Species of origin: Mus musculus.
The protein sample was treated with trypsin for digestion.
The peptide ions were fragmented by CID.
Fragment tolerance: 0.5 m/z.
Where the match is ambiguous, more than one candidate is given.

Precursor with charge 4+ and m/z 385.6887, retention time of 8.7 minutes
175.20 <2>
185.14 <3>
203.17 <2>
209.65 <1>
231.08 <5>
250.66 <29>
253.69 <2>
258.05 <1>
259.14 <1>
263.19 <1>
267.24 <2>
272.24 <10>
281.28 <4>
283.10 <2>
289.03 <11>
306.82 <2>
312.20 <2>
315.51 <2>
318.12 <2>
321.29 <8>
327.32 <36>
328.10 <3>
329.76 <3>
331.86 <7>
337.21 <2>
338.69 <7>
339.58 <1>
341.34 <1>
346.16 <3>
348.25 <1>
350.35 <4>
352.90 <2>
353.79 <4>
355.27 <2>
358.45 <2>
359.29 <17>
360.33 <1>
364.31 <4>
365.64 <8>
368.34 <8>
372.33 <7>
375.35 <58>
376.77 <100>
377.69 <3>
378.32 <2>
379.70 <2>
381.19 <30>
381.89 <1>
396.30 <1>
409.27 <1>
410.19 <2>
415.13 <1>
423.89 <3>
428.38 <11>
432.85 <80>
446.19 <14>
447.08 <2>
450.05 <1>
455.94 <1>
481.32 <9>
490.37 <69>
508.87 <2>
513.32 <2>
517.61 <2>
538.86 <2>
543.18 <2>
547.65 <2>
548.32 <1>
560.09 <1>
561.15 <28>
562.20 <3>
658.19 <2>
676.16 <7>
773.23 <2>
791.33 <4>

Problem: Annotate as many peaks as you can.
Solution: y5^2 = 331.86, y6^2 +S = 375.35, y6^3 = 250.66, y7^2 +D = 432.85, y7^3 = 289.03, y8^2 +D = 490.37, y8^3 = 327.32, y9^2 +D = 547.65, b1 +[+229.1629]-E = 359.29, b2 +S = 446.19, b3 +D = 561.15, b4 +D = 676.16, b5 +D = 791.33, y8-18^2 = 481.32, y8-18^3 = 321.29, b2-18 = 428.38, b3-18 = 543.18, b5-18 = 773.23, prec-18^4 = 381.19, b1 M+1 = 360.33, b2 M+1 = 447.08, b3 M+1 = 562.20

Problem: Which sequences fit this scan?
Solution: [+229.1629]-ESDDDSRPPHR
Posterior probability: 99%